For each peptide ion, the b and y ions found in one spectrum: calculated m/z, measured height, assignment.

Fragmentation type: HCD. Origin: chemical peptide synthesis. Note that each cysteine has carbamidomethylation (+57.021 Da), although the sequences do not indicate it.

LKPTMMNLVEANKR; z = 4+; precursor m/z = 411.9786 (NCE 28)
175.119 12 y1
242.186 10 b2
244.651 5 y4++
277.168 3 y7+++
286.167 1 b5++
303.214 3 y2
309.172 10 y5++
358.706 39 y6++
408.709 2 b7++
415.248 33 y7++
417.257 9 y3
436.225 2 y11+++
440.287 6 b4
468.576 11 y12+++
472.270 56 y8++
488.294 34 y4
511.274 8 y13+++
537.790 33 y9++
571.327 16 b5
603.310 7 y10++
617.337 100 y5
653.834 6 y11++
702.368 6 b6
716.405 57 y6
816.411 6 b7
829.489 10 y7
943.532 3 y8

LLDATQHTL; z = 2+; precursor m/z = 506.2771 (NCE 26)
132.102 1 y1
227.175 30 b2
233.150 2 y2
300.161 2 y5++
342.202 12 b3
370.208 8 y3
413.239 2 b4
440.730 3 b8++
449.735 5 y8++
498.267 3 y4
599.315 11 y5
670.352 14 y6
785.379 100 y7
880.452 3 b8
898.463 17 y8

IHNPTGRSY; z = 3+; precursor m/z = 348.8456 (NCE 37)
182.081 9 y1
251.150 75 b2
269.113 15 y2
365.193 42 b3
425.214 4 y3
482.236 100 y4
583.283 22 y5
680.336 7 y6
794.379 2 y7

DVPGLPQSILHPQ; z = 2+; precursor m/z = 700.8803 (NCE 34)
147.076 5 y1
215.103 8 b2
244.129 64 y2
312.155 2 b3
369.177 15 b4
381.188 20 y3
460.253 75 y8++
482.261 8 b5
494.272 9 y4
516.795 8 y9++
579.314 2 b6
593.833 49 y11++
607.356 4 y5
694.388 16 y6
822.447 6 y7
919.500 100 y8
1032.584 2 y9
1089.605 7 y10
1186.658 6 y11

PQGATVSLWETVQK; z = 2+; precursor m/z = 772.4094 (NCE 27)
147.113 9 y1
226.119 82 b2
275.171 18 y2
283.140 23 b3
354.177 36 b4
374.240 9 y3
455.225 14 b5
475.287 23 y4
554.293 18 b6
604.330 18 y5
641.325 5 b7
723.883 9 y13++
754.409 14 b8
790.409 32 y6
903.493 14 y7
990.525 68 y8
1069.531 9 b10
1089.594 27 y9
1190.642 41 y10
1261.679 14 y11
1318.700 100 y12
1446.759 5 y13

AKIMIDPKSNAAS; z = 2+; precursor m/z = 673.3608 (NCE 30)
106.050 2 y1
177.087 4 y2
200.139 70 b2
313.223 36 b3
444.264 23 b4
449.199 2 y5
549.802 2 b10++
557.348 22 b5
577.294 3 y6
585.321 7 b11++
620.840 11 b12++
637.842 8 y12++
672.375 30 b6
674.347 100 y7
769.428 1 b7
789.374 21 y8
897.523 3 b8
902.458 19 y9
1033.498 34 y10
1098.598 2 b10
1146.582 28 y11
1169.635 3 b11

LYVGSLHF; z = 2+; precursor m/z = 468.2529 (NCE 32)
166.086 7 y1
277.155 51 b2
303.145 100 y2
416.229 10 y3
503.261 7 y4
560.283 56 y5
659.351 90 y6
822.414 22 y7

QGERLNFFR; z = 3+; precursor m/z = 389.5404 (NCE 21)
175.119 36 y1
235.132 14 y3++
322.187 78 y2
426.746 20 y6++
469.256 100 y3
491.267 26 y7++
496.751 3 b8++
519.778 99 y8++
583.299 36 y4
584.315 16 b5
696.383 9 y5

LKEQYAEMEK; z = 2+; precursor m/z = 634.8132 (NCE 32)
147.113 21 y1
242.186 29 b2
276.155 12 y2
371.229 20 b3
407.196 28 y3
499.287 2 b4
536.238 17 y4
578.271 61 y9++
607.276 25 y5
662.351 2 b5
733.388 2 b6
770.339 34 y6
862.430 7 b7
898.398 28 y7
993.471 4 b8
1027.440 100 y8
1122.514 4 b9
1155.535 7 y9